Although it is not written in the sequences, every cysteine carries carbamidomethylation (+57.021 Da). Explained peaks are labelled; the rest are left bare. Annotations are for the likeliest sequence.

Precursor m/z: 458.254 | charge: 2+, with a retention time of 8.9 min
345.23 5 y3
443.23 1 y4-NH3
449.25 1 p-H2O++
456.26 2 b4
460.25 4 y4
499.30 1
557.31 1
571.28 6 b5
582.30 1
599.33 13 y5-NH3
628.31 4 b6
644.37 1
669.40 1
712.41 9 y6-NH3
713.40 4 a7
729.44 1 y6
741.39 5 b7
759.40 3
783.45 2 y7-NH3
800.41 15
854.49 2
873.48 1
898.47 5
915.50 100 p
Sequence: DAIRDGLR
Estimated confidence: likely, 70%
Lower-ranked matches: DALRDGLR - long shot, 30%
The sequence fits with Ile and with Leu.

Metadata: Organism of origin: Mus musculus. Sample conditions: extract: BONCAT-labelled protein enrichment (DBCO beads). Proteins were subjected to digestion with trypsin. Data acquired on timsTOF Pro.